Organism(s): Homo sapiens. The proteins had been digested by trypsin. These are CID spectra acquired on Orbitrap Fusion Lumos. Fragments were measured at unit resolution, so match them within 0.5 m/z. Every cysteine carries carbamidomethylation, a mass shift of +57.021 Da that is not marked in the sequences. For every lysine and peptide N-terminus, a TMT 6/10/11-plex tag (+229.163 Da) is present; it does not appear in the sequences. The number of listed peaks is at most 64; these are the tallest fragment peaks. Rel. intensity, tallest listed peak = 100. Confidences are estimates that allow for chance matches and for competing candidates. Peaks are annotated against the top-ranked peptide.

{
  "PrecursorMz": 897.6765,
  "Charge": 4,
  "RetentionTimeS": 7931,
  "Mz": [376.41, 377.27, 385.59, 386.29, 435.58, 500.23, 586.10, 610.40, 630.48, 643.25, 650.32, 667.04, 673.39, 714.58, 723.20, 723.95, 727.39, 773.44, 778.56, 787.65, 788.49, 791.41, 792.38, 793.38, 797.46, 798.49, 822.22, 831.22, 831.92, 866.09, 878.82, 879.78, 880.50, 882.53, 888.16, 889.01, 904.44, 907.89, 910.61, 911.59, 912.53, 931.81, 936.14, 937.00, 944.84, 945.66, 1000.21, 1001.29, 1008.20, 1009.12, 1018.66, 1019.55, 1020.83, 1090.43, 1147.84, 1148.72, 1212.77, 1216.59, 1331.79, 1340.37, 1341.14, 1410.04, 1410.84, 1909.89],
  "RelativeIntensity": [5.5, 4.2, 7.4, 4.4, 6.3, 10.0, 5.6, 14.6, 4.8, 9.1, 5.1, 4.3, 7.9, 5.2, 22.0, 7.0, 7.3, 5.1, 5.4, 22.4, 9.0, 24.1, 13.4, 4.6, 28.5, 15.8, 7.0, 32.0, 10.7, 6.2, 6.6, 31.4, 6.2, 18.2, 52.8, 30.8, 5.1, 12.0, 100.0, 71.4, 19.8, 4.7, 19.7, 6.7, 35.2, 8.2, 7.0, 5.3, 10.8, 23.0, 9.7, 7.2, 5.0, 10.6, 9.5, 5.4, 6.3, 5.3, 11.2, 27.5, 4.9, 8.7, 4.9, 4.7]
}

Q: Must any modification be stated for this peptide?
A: The answer is no.

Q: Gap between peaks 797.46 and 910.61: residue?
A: gap=113.15; residue=leucine or isoleucine (L/I); residue mass=113.08

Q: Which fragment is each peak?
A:
  376.41 y1 +K
  610.40 y3 +PH
  435.58 y5++ +VC
  586.10 y8++ +SDV
  643.25 y9++ +N
  723.20 y10++ +C
  787.65 y11++ +E
  831.22 y12++ +S
  888.16 y13++ +N
  944.84 y14++ +L
  1090.43 y16++ +YQ
  727.39 y16+++
  1147.84 y17++ +D
  650.32 b3 +EQY
  797.46 b4 +F
  910.61 b5 +I
  907.89 b13++
  1008.20 b15++ +NS
  1410.04 b22++
  1909.89 b14-H2O
  882.53 a5
  798.49 b4 isotope
  911.59 b5 isotope

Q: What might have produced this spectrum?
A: EQYFIPGTEDYQLNSECNSDVVCPHK (0.99)

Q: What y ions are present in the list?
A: y1, y3, y5, y8, y9, y10, y11, y12, y13, y14, y16 and y17.

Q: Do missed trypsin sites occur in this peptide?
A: No site was missed.

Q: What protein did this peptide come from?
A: Slit homolog 1 protein (SLIT1, O75093), residues 491 to 516.

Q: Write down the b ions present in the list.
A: b3, b4, b5, b13, b15 and b22.